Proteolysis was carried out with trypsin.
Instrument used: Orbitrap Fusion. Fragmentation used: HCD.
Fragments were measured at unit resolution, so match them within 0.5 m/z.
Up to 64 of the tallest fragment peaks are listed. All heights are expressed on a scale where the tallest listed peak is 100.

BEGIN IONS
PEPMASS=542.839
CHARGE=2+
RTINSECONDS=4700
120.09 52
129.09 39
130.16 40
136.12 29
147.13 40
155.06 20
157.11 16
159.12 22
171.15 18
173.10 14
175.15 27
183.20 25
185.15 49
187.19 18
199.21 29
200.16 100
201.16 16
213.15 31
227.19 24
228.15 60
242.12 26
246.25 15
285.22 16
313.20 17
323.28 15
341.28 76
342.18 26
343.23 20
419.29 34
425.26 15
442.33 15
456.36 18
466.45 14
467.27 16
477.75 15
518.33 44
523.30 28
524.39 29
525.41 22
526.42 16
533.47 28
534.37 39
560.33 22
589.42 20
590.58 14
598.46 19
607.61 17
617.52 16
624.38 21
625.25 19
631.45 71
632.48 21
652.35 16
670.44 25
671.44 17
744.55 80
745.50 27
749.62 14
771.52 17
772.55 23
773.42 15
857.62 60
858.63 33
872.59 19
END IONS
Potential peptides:
  NLLIIVSGAGK [near certain]
Mods: none; Chemical formula: C49H89N13O14; Monoisotopic mass: 1083.6652 Da; Bonds covered: 6 of 10
Marked peaks: 129.09 -> y(1)-H2O, 130.16 -> y(1)-NH3, 147.13 -> y(1), 187.19 -> y(2)-NH3, 200.16 -> a(2), 228.15 -> b(2), 313.20 -> a(3), 323.28 -> b(3)-H2O, 341.28 -> b(3), 419.29 -> y(5), 518.33 -> y(6), 631.45 -> y(7), 632.48 -> y(7) isotope, 744.55 -> y(8), 745.50 -> y(8) isotope, 857.62 -> y(9), 858.63 -> y(9) isotope